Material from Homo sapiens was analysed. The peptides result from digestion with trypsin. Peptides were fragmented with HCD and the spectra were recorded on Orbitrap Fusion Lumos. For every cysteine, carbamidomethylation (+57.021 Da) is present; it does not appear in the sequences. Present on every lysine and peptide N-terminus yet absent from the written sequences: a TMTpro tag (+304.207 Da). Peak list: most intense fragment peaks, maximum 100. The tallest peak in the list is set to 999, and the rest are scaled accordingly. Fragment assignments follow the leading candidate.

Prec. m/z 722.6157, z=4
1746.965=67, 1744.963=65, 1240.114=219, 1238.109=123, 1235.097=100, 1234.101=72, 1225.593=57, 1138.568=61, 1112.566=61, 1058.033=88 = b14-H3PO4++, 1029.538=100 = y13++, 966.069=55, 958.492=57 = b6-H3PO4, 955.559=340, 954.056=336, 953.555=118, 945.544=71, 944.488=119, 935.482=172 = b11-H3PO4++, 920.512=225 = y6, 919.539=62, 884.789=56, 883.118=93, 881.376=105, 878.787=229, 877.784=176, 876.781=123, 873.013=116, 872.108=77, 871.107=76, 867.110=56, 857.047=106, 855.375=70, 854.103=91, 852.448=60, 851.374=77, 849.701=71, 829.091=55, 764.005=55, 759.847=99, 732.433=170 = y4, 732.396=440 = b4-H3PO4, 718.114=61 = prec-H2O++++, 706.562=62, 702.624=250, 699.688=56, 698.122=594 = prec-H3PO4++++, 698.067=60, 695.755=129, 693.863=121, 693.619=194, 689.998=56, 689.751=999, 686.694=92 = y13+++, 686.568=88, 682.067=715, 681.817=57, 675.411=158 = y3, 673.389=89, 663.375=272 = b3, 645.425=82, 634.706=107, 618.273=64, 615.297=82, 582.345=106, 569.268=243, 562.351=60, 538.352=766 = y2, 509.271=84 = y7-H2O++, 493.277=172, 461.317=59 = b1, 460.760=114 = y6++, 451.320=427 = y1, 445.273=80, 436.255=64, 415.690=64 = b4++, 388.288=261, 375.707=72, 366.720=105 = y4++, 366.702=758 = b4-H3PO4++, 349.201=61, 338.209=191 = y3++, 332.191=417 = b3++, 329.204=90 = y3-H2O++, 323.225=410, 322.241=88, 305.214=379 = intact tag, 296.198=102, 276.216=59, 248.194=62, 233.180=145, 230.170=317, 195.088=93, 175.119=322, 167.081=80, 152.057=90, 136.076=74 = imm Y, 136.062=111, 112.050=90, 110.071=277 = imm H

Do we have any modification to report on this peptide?
Yes, the peptide has phosphorylation on S4.

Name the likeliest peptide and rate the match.
1. RSDS(+79.97)PENKYSDSTGHSK | 99%